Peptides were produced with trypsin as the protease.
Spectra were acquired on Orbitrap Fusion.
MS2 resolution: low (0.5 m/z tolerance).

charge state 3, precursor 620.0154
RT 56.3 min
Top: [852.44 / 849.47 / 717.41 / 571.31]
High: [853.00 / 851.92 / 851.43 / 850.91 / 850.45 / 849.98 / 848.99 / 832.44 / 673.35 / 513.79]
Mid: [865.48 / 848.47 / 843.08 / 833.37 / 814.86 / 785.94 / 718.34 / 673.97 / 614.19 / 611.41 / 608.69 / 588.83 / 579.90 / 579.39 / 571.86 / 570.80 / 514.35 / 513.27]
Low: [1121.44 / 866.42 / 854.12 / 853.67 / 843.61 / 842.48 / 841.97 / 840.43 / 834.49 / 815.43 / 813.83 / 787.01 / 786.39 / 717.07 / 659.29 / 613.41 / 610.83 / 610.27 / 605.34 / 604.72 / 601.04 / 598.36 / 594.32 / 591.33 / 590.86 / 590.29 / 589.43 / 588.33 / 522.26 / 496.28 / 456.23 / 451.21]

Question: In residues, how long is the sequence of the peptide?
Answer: Length: 11 residues.

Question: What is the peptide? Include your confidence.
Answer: (tmtpro)-K(tmtpro)SSDDGFPQIR, secure

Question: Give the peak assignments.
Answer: y4 at 513.27, y6 at 717.41, y7 at 832.44, y10 at 1121.44, b4++ at 513.79, b5++ at 571.31, b7++ at 673.35, b9++ at 785.94, b10++ at 842.48, y4-NH3 at 496.28, y7-NH3 at 815.43, b6-H2O++ at 590.86, parent-H2O+++ at 614.19, y6 13C at 718.34, y7 13C at 833.37

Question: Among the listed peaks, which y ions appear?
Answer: y4, y6, y7 and y10.

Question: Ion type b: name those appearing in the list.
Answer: b4, b5, b7, b9 and b10.

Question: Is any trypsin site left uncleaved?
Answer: After K1; 1 in total.